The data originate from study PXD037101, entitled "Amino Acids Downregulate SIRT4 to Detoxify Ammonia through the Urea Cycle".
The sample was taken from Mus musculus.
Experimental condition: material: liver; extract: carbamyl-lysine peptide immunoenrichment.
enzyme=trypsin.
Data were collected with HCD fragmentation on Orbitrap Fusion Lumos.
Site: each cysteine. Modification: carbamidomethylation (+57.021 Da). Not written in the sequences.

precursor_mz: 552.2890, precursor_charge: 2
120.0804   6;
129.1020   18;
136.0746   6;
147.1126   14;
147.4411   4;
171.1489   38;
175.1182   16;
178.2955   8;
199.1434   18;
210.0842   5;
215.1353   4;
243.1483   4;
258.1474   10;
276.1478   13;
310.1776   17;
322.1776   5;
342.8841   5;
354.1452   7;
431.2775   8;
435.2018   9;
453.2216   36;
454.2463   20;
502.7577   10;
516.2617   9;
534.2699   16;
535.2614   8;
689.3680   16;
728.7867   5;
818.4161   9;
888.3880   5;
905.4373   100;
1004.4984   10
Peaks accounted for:
905.44	y7
171.15	a2
453.22	y7++
199.14	b2
175.12	y1
689.37	y5
258.15	internal-EK
502.76	y8++
1004.50	y8
818.42	y6
431.28	y3
888.39	y7-NH3
Hits:
  VVSEEEKQR	almost certain, 99%
Molecular formula: C45H78N14O18; Calculated monoisotopic mass: 1102.5619 Da; Explained intensity: 60%; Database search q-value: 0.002; Species: Mus musculus; Precursor neutral mass: 1102.563 Da; Order not fixed by the main ion series: K7-Q8